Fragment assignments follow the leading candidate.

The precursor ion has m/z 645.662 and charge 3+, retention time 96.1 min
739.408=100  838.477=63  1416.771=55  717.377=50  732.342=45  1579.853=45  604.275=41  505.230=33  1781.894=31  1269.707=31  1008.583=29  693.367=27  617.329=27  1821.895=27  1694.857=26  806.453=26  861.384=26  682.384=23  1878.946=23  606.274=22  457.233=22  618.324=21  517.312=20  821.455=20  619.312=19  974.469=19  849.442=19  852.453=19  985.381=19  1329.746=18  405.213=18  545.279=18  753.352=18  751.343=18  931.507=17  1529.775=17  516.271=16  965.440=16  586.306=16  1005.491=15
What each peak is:
y(6)	682.384
y(7) +G	739.408
y(8) +V	838.477
y(10) +AV	1008.583
y(16)	1821.895
b(5)	606.274
b(6) +F	753.352
y(8)-NH3	821.455
What it could be: {"ISFEEFC[Propionamide]AVVGGLDIHK": "90%"}
PTMs: propionamide on C7
Chemical formula: C88H135N21O26S
Theoretical neutral mass: 1933.9608 Da
Explained intensity: 27%
Cleavages seen: 7 of 16
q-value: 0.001
From protein: Calcineurin subunit B type 1 (PPP3R1, P63098)
Location: 148-164
Species: Homo sapiens
Measured neutral mass: 1933.964 Da

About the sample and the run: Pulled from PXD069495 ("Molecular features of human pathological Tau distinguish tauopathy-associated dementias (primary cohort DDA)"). The material is from Homo sapiens. Conditions of this sample: material: cerebral cortex; clinical group: chronic traumatic encephalopathy; extract: sarkosyl-insoluble fraction. Digest: trypsin. For these measurements the instrument was timsTOF Pro.